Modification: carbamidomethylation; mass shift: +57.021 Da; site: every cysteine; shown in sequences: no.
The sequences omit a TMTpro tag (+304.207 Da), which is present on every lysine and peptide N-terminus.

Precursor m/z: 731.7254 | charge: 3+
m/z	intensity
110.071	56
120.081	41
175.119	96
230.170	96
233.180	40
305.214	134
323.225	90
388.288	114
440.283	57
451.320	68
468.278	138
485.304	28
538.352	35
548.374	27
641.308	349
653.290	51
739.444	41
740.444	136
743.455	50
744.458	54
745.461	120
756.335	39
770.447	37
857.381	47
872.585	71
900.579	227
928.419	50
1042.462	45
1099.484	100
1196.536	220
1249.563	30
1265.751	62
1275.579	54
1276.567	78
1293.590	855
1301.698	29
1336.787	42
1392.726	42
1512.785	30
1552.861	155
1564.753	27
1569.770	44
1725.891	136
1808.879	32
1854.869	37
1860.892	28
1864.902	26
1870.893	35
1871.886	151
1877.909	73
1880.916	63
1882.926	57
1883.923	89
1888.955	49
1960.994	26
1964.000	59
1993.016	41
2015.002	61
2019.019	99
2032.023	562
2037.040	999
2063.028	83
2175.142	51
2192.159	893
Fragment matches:
immonium F: 120.081
y1: 175.119
intact tag: 305.214
a1: 440.283
b1: 468.278
y5: 641.308
y6: 756.335
y7: 857.381
a2: 872.585
b2: 900.579
y8: 928.419
y9: 1042.462
y10: 1099.484
y11: 1196.536
b6: 1265.751
y12-H2O: 1275.579
y12-NH3: 1276.567
y12: 1293.590
b7: 1336.787
b9: 1552.861
y13: 1725.891
Interpretation: YKPPGNATDMSTFR
ID confidence: 99%
PTMs: only the fixed ones | Elemental formula: C85[13C]14H155N21[15N]4O28S | Calculated mass: 2192.1545 Da | Precursor mass error: -0.1 ppm | Intensity explained: 39% | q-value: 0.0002 | From protein: Intraflagellar transport protein 81 homolog (Ift81, P83829) | Order taken from the database: M10-F13

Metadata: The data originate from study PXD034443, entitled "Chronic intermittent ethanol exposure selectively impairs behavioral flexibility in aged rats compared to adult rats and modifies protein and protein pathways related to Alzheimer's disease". The sample analysed here came from Rattus norvegicus. The protease used was trypsin. Data were collected on Q Exactive HF.